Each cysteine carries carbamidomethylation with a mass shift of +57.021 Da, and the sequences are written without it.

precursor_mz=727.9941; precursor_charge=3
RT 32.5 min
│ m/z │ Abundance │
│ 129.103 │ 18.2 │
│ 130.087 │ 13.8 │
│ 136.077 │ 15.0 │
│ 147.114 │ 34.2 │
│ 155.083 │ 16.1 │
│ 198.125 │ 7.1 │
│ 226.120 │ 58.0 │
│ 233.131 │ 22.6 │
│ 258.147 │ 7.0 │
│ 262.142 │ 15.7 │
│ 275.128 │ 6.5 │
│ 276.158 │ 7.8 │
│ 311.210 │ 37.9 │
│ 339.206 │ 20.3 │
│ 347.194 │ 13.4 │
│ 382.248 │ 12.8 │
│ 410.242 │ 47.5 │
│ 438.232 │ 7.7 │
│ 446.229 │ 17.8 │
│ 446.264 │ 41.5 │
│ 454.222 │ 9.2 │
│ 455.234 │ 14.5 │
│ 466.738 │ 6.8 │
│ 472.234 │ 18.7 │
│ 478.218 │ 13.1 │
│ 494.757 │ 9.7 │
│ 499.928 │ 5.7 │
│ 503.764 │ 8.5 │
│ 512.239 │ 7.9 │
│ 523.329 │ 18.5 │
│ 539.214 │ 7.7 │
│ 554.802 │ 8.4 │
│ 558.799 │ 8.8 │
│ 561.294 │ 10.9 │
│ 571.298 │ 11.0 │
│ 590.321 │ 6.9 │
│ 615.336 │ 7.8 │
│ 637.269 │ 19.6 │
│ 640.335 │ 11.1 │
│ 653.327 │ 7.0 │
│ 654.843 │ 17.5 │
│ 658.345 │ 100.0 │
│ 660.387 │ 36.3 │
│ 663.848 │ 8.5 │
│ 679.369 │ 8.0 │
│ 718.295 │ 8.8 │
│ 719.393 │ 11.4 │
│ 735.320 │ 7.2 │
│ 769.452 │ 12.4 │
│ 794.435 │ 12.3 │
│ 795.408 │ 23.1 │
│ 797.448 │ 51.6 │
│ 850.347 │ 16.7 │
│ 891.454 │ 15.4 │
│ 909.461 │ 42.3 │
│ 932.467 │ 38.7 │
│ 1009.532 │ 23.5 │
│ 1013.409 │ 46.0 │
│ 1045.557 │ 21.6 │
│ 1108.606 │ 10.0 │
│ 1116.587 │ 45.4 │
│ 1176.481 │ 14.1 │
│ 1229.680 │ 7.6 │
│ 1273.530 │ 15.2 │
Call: EWRPPKDPYYDQESEDK (prob. 0.99)
Modifications: none
Share of listed intensity explained: 32%
Cleavages seen: 10 of 16
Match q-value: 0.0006
Source protein: Transcription elongation factor SPT6 (LOC113502227, A0A7E5WFP0)
Location: 1292-1308
Order taken from the database: E1-R3, P4-K6, Q12-E13, S14-E15
Ions assigned: y1-H2O+ 129.103, y1-NH3+ 130.087, immonium Y 136.077, y1+ 147.114, y2+ 262.142, b7-H2O++ 446.229, b3-H2O+ 454.222, b7++ 455.234, b3+ 472.234, y4+ 478.218, b8-H2O++ 494.757, b8++ 503.764, DPYY internal 539.214, y10++ 637.269, y6-NH3+ 718.295, y6+ 735.320, b6+ 794.435, y7+ 850.347, b7-H2O+ 891.454, b7+ 909.461, y8+ 1013.409, y9+ 1176.481, y10+ 1273.530

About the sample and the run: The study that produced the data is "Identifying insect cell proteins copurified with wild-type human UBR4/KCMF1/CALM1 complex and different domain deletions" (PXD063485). Organism: Trichoplusia ni. Sample conditions: strain: High Five cells; material: purified recombinant human UBR4/KCMF1/CALM1 complex with copurified insect proteins; extract: HisTrap affinity and size-exclusion purification. The peptides result from digestion with trypsin. Fragmentation was carried out by HCD, with Orbitrap Exploris 480 as the instrument.